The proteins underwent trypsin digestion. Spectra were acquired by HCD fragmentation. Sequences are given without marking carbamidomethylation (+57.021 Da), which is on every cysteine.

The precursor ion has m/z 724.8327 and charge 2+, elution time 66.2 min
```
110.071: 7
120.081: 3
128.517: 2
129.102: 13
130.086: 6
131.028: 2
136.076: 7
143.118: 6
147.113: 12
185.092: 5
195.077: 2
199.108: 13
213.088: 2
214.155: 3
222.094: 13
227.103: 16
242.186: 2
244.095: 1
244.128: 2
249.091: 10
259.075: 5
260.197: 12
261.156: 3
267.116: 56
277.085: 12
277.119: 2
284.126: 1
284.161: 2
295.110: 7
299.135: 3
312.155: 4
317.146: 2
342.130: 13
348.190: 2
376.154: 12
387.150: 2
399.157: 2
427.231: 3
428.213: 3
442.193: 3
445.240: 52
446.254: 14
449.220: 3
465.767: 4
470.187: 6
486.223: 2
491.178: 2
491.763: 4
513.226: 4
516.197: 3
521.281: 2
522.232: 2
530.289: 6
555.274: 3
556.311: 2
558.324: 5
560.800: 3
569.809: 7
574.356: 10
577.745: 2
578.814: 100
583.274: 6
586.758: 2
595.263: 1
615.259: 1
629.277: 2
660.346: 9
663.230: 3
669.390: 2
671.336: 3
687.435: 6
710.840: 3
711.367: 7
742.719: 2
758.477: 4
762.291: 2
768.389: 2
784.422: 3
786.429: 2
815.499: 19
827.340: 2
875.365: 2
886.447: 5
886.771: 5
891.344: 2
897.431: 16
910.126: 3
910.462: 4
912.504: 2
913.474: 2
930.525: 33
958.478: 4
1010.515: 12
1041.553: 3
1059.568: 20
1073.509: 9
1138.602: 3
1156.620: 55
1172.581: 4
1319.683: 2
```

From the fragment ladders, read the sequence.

Precursor m/z 724.8327, charge 2+, neutral mass 1447.651 Da.

y ions read from the C-terminal end; the starting point is water plus a proton (19.018):
y1 147.113: +128.095 = K
y2 261.156: +114.043 = N
y3 348.190: +87.034 = S
y4 445.240: +97.050 = P
y5 558.324: +113.084 = L/I
y7 786.429: +228.105 = a mass that would fit D + L/I, or E + V, or M + P, or N + N
y9 958.478: +172.049 = a mass that would fit D + G
y10 1073.509: +115.031 = D
y11 1172.581: +99.072 = V
Going from the last y ion to the whole peptide (MH+): 276.08 = a mass that would fit E + M(+15.99)

Series: b; read from: N-terminus; start: a proton (1.007):
b2 277.085: +276.078 = a mass that would fit E + M(+15.99)
b3 376.154: +99.069 = V
b4 491.178: +115.024 = D
b6 663.230: +172.052 = a mass that would fit D + G
b7 762.291: +99.061 = V
b8 891.344: +129.053 = E

So far the sequence reads <276.078>VD<172.052>VELPSNK, with masses in place of the unread parts. L stands for leucine or isoleucine, which have the same mass.

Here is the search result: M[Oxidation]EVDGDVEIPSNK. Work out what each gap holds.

The gap of 276.078 is M[Oxidation]E, calculated 276.078.
The gap of 172.052 is GD, calculated 172.048.
Whole peptide: calculated 1447.650 Da, measured 1447.651.

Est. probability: 99%
Peak identities: 445.240 -> y4, 129.102 -> y1-18, 277.085 -> b2, 147.113 -> y1, 376.154 -> b3, 249.091 -> a2, 1073.509 -> y10, 130.086 -> y1-17, 558.324 -> y5, 259.075 -> b2-18, 312.155 -> b3-64, 958.478 -> y9, 1172.581 -> y11, 428.213 -> y4-17, 261.156 -> y2, 663.230 -> b6, 427.231 -> y4-18, 786.429 -> y7, 213.088 -> b2-64, 348.190 -> y3, 891.344 -> b8, 491.178 -> b4, 827.340 -> b8-64, 244.128 -> y2-17, 762.291 -> b7